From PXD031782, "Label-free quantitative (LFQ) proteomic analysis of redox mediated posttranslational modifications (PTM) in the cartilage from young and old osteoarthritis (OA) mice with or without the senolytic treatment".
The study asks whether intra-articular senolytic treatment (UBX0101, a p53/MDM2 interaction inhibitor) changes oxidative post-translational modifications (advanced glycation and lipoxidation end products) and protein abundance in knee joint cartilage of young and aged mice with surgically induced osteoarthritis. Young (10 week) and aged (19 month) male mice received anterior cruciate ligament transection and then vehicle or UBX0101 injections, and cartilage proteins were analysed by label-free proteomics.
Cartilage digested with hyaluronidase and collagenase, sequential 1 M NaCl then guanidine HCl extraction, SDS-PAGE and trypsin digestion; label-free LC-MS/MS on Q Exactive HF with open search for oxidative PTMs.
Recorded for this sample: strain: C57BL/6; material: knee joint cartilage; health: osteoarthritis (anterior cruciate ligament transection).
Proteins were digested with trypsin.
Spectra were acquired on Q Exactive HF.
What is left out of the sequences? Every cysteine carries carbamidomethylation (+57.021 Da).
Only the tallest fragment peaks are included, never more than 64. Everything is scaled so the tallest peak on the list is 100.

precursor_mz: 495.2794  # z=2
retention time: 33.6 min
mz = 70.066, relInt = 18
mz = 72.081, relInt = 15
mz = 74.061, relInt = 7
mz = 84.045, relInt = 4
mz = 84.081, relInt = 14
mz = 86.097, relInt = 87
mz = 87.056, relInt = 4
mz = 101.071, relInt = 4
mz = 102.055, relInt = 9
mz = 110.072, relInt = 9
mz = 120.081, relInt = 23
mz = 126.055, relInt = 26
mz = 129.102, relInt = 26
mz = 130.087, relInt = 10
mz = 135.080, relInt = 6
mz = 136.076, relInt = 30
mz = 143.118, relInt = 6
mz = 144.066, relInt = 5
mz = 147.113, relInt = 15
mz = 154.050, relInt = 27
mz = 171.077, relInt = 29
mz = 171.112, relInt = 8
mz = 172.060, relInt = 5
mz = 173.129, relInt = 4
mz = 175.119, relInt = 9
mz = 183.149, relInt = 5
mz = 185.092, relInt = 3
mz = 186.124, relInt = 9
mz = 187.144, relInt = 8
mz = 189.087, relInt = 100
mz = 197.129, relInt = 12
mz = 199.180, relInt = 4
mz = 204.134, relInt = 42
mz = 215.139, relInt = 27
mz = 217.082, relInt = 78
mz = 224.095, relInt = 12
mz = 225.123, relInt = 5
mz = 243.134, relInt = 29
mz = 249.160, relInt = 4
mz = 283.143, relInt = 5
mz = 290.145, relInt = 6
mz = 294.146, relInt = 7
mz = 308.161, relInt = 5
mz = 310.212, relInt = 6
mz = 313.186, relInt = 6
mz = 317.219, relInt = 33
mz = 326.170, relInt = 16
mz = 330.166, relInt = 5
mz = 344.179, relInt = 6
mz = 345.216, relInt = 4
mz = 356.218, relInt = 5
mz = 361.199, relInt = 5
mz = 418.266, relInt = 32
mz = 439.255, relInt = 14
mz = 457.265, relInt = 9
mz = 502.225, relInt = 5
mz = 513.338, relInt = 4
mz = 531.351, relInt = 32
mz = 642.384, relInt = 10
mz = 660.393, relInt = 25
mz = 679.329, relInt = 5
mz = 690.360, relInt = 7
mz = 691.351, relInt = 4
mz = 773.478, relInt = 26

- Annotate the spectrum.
  y1 +K at 147.11; y2 +G at 204.13; y3 +L at 317.22; y4 +T at 418.27; y5 +L at 531.35; y6 +E at 660.39; y7 +L at 773.48; b2 +SE at 217.08; b3 +L at 330.17; y1-H2O at 129.10; y1-NH3 at 130.09; y2-H2O at 186.12; y5-H2O at 513.34; y6-H2O at 642.38; a2 at 189.09; internal-LG-CO at 143.12; internal-LG at 171.11; internal-LT-CO at 187.14; internal-LT-H2O at 197.13; internal-LT at 215.14; internal-EL-H2O at 225.12; internal-EL at 243.13; internal-LEL at 356.22; internal-LELT at 457.27; imm(T) at 74.06; imm(E-H2O) at 84.05; imm(K-NH3) at 84.08; imm(L/I) at 86.10; imm(E) at 102.06

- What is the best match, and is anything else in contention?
  SELELTLGK
Certainty: 99%

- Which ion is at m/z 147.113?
  m/z 147.113 represents y1, namely the last residue (K), charge 1+.